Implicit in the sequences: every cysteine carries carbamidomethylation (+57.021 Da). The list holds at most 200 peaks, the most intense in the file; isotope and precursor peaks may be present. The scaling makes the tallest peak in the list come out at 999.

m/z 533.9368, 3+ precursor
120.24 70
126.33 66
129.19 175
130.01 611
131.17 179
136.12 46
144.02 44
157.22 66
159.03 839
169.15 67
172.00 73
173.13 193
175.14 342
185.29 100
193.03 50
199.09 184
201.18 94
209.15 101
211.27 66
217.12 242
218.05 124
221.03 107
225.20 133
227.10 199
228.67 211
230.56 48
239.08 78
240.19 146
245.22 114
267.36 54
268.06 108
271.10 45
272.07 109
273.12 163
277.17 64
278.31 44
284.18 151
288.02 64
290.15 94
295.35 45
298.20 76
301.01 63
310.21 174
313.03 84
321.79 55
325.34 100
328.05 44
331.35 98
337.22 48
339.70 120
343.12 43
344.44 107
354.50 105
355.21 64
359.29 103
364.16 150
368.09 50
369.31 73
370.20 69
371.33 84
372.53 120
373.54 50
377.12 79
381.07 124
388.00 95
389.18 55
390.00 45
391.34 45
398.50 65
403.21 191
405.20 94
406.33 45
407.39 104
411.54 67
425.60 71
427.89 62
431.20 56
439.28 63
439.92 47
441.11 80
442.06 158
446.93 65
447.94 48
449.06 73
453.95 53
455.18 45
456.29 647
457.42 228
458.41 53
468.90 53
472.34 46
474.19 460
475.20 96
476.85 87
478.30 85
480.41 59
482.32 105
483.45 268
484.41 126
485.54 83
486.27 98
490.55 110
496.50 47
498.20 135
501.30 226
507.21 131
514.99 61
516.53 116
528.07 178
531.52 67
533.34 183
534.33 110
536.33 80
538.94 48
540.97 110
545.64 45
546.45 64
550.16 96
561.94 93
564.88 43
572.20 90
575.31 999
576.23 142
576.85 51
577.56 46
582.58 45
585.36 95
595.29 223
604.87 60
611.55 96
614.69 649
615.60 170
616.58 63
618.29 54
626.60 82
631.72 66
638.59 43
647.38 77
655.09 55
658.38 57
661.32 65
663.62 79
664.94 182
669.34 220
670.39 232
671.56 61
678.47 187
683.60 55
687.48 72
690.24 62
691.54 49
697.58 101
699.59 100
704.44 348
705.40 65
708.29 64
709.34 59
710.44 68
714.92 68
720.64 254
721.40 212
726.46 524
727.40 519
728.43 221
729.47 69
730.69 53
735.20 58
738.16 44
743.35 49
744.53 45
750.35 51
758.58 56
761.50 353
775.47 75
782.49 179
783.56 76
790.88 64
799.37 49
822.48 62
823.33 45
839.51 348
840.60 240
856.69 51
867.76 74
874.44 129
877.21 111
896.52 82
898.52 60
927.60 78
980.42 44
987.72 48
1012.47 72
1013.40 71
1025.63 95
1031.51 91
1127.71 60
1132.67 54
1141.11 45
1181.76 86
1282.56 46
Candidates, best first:
1. MLSHEQIWTAIDR (confidence 99%)
Elemental formula: C70H110N20O21S; Calculated mass: 1598.7875 Da; Error: +0.7 ppm; Explained intensity: 28%; Bond coverage: 8 of 12; Protein: DNA-binding protein (BK022_08630, A0A1S1P7D0); Taxon: Methylorubrum extorquens; Observed mass: 1598.789 Da; Order not fixed by the main ion series: M1-L2, S3-Q6
Ions assigned:
y1 175.14
y2 290.15
y3 403.21
y4 474.19
y5 575.31
y6 761.50
y7 874.44
y11²⁺ 678.47
b2 245.22
b6 726.46
b7 839.51
b8 1025.63
y4-H2O 456.29
b2-H2O 227.10
b12-H2O²⁺ 704.44
a2 217.12
immonium W 159.03
y4-H2O isotope 457.42
y4 isotope 475.20
y5 isotope 576.23
b7 isotope 840.60

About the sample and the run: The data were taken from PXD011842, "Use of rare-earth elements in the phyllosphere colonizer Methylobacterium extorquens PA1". Sample from Methylorubrum extorquens PA1. Experimental condition: strain: PA1; material: bacterial cells. The proteins underwent trypsin digestion. MS instrument: Orbitrap Fusion | fragmentation: HCD. Fragment tolerance: 0.5 m/z.